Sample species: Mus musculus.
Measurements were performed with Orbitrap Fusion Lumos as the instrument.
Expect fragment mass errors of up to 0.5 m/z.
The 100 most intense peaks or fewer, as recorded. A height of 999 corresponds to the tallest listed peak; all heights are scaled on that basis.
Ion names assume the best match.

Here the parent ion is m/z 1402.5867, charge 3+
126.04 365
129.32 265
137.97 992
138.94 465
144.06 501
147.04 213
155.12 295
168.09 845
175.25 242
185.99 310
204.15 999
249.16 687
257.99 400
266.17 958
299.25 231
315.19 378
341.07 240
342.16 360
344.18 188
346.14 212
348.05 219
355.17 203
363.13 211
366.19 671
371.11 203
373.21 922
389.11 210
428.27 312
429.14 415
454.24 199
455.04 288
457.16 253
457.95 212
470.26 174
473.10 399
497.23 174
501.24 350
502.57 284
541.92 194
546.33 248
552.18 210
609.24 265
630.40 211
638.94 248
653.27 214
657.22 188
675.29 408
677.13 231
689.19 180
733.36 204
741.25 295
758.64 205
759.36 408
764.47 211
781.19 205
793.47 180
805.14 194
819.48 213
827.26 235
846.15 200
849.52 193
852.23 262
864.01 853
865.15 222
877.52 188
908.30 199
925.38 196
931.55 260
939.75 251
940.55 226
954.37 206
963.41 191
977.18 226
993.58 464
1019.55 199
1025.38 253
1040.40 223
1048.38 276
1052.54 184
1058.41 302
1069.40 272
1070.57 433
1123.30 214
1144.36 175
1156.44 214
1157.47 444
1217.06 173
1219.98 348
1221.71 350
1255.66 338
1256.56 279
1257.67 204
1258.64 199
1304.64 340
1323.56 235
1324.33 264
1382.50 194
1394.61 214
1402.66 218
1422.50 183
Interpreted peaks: 147.04 = y1, 373.21 = y3, 501.24 = y4, 630.40 = y5, 759.36 = y6, 1219.98 = y22++, 266.17 = b2, 363.13 = b3, 764.47 = b7, 993.58 = b9, 497.23 = b9++, 1323.56 = b12, 1069.40 = b20++, 355.17 = y3-H2O, 1070.57 = y9-H3PO4, 1255.66 = y11-H3PO4, 864.01 = y16-H3PO4++, 346.14 = b3-NH3, 1394.61 = a13, 1256.56 = y11-H3PO4 isotope
Putative IDs:
1) HQPGQESTQQSDVTEDGESPEDPSGTEGQLS(ph)EEEKPEK, more likely than not, 70%
2) HQPGQESTQQSDVTEDGES(ph)PEDPSGTEGQLSEEEKPEK, less likely, 10%
3) HQPGQESTQQSDVTEDGESPEDPS(ph)GTEGQLSEEEKPEK, less likely, 10%
The fragments leave the site open.
Source protein: Seipin (Bscl2, Q9Z2E9)
Residues: 291-328
Taxon: Mus musculus
Observed mass: 4204.738 Da